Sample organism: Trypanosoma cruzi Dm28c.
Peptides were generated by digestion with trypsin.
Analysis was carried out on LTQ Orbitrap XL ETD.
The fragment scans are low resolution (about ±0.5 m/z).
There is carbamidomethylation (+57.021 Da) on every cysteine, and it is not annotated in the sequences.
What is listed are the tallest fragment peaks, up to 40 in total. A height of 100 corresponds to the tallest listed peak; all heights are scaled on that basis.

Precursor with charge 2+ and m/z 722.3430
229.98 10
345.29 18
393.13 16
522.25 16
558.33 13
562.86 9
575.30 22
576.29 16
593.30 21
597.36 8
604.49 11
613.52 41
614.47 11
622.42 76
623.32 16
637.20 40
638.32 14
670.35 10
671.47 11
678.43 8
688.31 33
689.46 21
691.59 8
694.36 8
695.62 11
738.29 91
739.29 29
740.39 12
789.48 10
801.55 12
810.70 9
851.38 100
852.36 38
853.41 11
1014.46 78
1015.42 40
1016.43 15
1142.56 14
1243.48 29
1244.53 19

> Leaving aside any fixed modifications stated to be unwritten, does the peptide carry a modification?
Modifications to report: none.

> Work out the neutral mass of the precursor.
1442.671 Da. Working: subtract the proton mass 1.00728 from the m/z, then multiply by 2.

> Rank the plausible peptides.
TVTQYLTDEMSR
Certainty: 0.99

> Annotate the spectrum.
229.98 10 ?
345.29 18 ?
393.13 16 y3
522.25 16 y4
558.33 13 ?
562.86 9 y9-H2O^2+
575.30 22 b5-H2O
576.29 16 ?
593.30 21 b5
597.36 8 ?
604.49 11 ?
613.52 41 ?
614.47 11 ?
622.42 76 y10^2+
623.32 16 ?
637.20 40 y5
638.32 14 y5 M+1
670.35 10 ?
671.47 11 ?
678.43 8 ?
688.31 33 b6-H2O
689.46 21 ?
691.59 8 ?
694.36 8 ?
695.62 11 ?
738.29 91 y6
739.29 29 y6 M+1
740.39 12 ?
789.48 10 b7-H2O
801.55 12 ?
810.70 9 ?
851.38 100 y7
852.36 38 y7 M+1
853.41 11 ?
1014.46 78 y8
1015.42 40 y8 M+1
1016.43 15 ?
1142.56 14 y9
1243.48 29 y10
1244.53 19 y10 M+1

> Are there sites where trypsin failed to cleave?
It has none.

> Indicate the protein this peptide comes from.
Putative retrotransposon hot spot (RHS) protein (C4B63_483g4, A0A2V2UHC3), residues 527 to 538; the same sequence is also encoded elsewhere (other genes: 1).